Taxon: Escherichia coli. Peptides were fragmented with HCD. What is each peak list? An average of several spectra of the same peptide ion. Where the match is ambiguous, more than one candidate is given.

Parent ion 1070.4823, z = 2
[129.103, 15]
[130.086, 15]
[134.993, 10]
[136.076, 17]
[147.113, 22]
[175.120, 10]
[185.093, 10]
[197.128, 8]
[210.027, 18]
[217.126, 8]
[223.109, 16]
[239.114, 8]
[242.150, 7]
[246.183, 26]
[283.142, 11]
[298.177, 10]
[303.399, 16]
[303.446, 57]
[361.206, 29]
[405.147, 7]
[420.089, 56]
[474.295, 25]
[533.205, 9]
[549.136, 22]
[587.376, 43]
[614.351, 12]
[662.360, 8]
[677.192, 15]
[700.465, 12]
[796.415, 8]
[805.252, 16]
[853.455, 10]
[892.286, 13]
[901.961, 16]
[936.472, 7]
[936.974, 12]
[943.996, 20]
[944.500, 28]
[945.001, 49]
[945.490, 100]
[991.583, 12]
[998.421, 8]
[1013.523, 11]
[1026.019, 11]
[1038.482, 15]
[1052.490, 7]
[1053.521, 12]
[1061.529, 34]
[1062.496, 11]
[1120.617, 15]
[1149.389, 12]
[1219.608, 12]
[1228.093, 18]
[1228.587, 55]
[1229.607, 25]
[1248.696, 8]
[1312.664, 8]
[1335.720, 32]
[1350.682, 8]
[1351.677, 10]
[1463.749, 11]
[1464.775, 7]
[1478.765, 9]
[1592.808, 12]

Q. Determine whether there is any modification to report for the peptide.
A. Yes, it bears cyclised carbamidomethylation on C1 and oxidation on M3.

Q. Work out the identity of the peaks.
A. y1-H2O (129.103) | y1-NH3 (130.086) | Y immonium (136.076) | y1 (147.113) | y2 (246.183) | y3 (361.206) | M[+15.9949]EQ internal (405.147) | b3 (420.089) | y4 (474.295) | M[+15.9949]EQQ internal (533.205) | b4 (549.136) | y5 (587.376) | b5 (677.192) | y6 (700.465) | y13++ (796.415) | b6 (805.252) | b7 (892.286) | y8 (991.583) | parent-CH4SO++ (1038.482) | y9 (1120.617) | b9 (1149.389) | y10 (1248.696) | y11 (1335.720)

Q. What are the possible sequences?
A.
  C[+39.9949]EM[+15.9949]EQQSQEYQILLDVK: 99%

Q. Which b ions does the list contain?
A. b3, b4, b5, b6, b7 and b9.

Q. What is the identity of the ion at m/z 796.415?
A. m/z 796.415 is identified as y13++, representing the last 13 residues (QQSQEYQILLDVK), charge 2+.

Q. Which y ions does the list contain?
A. y1, y2, y3, y4, y5, y6, y8, y9, y10, y11 and y13.